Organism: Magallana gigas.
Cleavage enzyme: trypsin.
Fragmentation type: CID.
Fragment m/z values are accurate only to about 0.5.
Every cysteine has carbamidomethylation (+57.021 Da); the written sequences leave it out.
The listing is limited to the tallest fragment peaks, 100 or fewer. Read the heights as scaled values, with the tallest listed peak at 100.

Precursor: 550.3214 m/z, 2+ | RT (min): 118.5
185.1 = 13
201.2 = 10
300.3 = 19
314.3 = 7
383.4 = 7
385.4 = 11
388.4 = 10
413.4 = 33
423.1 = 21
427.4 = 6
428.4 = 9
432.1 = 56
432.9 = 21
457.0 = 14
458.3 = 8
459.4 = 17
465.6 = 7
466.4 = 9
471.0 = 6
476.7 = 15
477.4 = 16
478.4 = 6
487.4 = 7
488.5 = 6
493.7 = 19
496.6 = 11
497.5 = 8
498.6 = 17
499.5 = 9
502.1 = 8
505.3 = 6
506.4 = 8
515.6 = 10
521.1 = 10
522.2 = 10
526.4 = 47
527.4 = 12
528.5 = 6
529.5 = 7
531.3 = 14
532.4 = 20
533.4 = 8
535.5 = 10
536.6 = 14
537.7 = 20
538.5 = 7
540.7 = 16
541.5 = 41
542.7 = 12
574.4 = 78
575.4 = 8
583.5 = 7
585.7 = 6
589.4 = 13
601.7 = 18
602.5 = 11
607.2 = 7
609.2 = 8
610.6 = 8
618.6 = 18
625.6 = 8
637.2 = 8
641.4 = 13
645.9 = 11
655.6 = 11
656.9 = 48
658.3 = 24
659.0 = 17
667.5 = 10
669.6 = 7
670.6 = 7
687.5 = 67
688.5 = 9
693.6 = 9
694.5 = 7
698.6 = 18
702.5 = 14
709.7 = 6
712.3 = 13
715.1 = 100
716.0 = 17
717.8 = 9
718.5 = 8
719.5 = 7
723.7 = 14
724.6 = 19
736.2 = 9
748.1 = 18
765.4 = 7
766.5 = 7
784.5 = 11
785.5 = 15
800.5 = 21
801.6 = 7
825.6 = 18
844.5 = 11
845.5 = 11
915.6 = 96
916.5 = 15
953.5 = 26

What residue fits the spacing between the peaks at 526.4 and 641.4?
Gap 115.0: aspartate (D), residue mass 115.0.

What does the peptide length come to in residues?
The peptide is 10 residues long.

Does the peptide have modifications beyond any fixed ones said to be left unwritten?
No.

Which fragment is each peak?
y3 +LQK (388.4), y4 +A (459.4), y5 +D (574.4), y6 +L (687.5), y7 +L (800.5), y8 +D (915.6), y8++ (458.3), b2 +AI (185.1), b3 +D (300.3), b4 +L (413.4), b5 +L (526.4), b6 +D (641.4), b7 +A (712.3), b8 +L (825.6), precursor-H2O++ (541.5), b5 isotope (527.4), y5 isotope (575.4), y6 isotope (688.5), y7 isotope (801.6), y8 isotope (916.5)

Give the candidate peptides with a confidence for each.
AIDLLDALQK
Est. probability: 99%

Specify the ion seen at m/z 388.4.
The peak at m/z 388.4 is the ion y3, which here means the last 3 residues (LQK), charge 1+.

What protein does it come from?
Protein lin-7 homolog (CGI_10020984, K1PTW4), residues 17 to 26.

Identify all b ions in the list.
b2, b3, b4, b5, b6, b7 and b8.

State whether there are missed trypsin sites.
No.